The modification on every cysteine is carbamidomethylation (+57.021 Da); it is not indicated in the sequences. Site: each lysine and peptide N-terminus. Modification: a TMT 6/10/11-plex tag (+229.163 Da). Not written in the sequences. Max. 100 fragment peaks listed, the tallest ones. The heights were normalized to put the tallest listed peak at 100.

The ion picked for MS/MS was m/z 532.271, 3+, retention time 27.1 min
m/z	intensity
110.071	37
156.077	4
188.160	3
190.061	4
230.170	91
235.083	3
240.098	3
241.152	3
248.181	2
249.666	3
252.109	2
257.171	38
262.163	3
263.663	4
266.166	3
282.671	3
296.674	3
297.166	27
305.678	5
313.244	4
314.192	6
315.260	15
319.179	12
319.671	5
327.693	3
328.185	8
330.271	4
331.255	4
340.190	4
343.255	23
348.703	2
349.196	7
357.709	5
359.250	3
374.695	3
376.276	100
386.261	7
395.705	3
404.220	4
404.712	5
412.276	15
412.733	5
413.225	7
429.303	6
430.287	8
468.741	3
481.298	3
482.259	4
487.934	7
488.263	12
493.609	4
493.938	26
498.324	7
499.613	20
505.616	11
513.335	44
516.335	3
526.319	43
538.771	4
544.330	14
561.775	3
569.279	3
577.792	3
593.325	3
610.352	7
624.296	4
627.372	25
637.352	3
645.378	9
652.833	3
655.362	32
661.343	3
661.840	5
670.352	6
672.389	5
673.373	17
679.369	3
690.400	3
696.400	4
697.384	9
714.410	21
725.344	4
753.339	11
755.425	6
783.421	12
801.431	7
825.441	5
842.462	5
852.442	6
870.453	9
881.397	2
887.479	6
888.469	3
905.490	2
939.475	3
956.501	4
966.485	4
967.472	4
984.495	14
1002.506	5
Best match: IS(ph)NEQSNHK (secure)
PTMs: phosphorylation on S2
Intensity explained: 64%
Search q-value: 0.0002
From protein: HECT-type E3 ubiquitin transferase (PF3D7_0826100, Q8IB94)
Position in protein: 8102-8110
Protein's organism: Plasmodium falciparum
Observed mass: 1593.791 Da
Fragment assignments:
m/z 110.071: immonium H
m/z 230.170: cleaved tag
m/z 252.109: int(NH)
m/z 257.171: y2++
m/z 305.678: y3-NH3++
m/z 314.192: y3++
m/z 315.260: a1
m/z 343.255: b1
m/z 348.703: y4-H2O++
m/z 349.196: y4-NH3++
m/z 357.709: y4++
m/z 359.250: y1-NH3
m/z 376.276: y1
m/z 412.276: b2-H3PO4
m/z 412.733: y5-H2O++
m/z 413.225: y5-NH3++
m/z 482.259: a2
m/z 499.613: p-H3PO4+++
m/z 513.335: y2
m/z 526.319: b3-H3PO4
m/z 577.792: y8-H3PO4++
m/z 610.352: y3-NH3
m/z 624.296: b3
m/z 627.372: y3
m/z 655.362: b4-H3PO4
m/z 696.400: y4-H2O
m/z 697.384: y4-NH3
m/z 714.410: y4
m/z 725.344: a4
m/z 753.339: b4
m/z 783.421: b5-H3PO4
m/z 825.441: y5-NH3
m/z 842.462: y5
m/z 870.453: b6-H3PO4
m/z 881.397: b5
m/z 984.495: b7-H3PO4

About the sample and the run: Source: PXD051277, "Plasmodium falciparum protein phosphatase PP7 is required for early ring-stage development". The sample analysed here came from Plasmodium falciparum 3D7. Proteins were subjected to digestion with trypsin. Instrument and fragmentation method: Orbitrap Eclipse, HCD.